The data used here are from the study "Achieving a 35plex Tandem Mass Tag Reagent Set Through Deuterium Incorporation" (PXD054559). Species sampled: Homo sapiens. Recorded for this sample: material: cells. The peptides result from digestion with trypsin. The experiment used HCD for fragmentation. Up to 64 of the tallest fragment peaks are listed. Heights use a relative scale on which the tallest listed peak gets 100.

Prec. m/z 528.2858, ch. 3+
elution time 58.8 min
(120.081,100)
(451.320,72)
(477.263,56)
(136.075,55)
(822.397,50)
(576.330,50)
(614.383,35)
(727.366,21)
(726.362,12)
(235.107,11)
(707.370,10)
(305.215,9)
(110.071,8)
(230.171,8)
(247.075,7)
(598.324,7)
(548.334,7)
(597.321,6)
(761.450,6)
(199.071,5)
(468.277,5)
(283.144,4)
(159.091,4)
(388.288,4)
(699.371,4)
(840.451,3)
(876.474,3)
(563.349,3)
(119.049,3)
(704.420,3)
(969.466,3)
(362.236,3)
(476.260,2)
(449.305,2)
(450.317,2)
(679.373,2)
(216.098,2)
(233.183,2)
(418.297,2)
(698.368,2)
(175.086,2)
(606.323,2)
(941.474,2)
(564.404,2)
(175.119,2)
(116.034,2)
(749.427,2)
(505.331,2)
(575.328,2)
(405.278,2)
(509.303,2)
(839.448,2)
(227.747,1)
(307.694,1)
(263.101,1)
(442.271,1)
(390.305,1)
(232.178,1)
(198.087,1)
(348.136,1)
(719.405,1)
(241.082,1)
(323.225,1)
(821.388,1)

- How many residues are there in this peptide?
  8 residues long.

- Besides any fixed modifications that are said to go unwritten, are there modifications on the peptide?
  Yes. Modification(s): a TMTpro tag on the N-terminus and a TMTpro tag on K8.

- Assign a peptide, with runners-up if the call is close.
  [+304.2071]-GDVMDFYK[+304.2071] (99%)

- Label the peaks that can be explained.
  451.32: y1; 614.38: y2; 307.69: y2^2+; 761.45: y3; 876.47: y4; 362.24: b1; 477.26: b2; 576.33: b3; 707.37: b4; 822.40: b5; 969.47: b6; 548.33: a3; 679.37: a4; 941.47: a6; 235.11: internal DF-28; 247.08: internal MD; 263.10: internal DF; 120.08: imm F; 136.08: imm Y; 305.22: cleaved tag

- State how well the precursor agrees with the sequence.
  The calculated value is m/z 528.2859, and the resulting error is -0.2 ppm.

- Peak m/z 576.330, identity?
  Peak m/z 576.330 -> b3: the first 3 residues (GDV), charge 1+.

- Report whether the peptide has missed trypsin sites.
  Count: 0.